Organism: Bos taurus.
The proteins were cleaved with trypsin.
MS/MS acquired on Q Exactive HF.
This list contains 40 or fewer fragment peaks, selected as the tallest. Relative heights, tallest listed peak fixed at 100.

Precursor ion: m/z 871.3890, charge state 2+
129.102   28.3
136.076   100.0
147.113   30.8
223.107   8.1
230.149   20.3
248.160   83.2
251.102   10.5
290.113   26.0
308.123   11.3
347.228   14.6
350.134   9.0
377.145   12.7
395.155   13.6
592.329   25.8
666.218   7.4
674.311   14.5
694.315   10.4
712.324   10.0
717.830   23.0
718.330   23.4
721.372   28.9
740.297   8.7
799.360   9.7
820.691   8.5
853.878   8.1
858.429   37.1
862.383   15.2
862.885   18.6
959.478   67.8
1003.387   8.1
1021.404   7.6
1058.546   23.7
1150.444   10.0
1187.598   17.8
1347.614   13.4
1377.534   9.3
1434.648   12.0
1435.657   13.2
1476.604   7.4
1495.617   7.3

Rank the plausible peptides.
GSYSC(cam)EVTHEGSTVTK (prob. 99%)

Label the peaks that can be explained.
m/z 129.10: y(1)-H2O
m/z 136.08: immonium Y
m/z 147.11: y(1)
m/z 223.11: internal-SY-CO
m/z 230.15: y(2)-H2O
m/z 248.16: y(2)
m/z 251.10: internal-SY
m/z 290.11: b(3)-H2O
m/z 308.12: b(3)
m/z 347.23: y(3)
m/z 377.15: b(4)-H2O
m/z 395.16: b(4)
m/z 592.33: y(6)
m/z 666.22: b(6)-H2O
m/z 674.31: y(12)++
m/z 717.83: y(13)++
m/z 718.33: y(13)++ isotope
m/z 721.37: y(7)
m/z 799.36: y(14)++
m/z 858.43: y(8)
m/z 862.38: precursor-H2O++
m/z 862.89: precursor-H2O++ isotope
m/z 959.48: y(9)
m/z 1003.39: b(9)-H2O
m/z 1021.40: b(9)
m/z 1058.55: y(10)
m/z 1150.44: b(10)
m/z 1187.60: y(11)
m/z 1347.61: y(12)
m/z 1377.53: b(13)-H2O
m/z 1434.65: y(13)
m/z 1435.66: y(13) isotope
m/z 1476.60: b(14)-H2O

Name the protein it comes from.
Ig-like domain-containing protein (A5PK72), residues 213 to 228 (not unique: other genes encoding it, 10).

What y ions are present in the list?
y1, y2, y3, y6, y7, y8, y9, y10, y11, y12, y13 and y14.

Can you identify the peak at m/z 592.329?
Peak at m/z 592.329, assigned y(6): the last 6 residues (GSTVTK), charge 1+.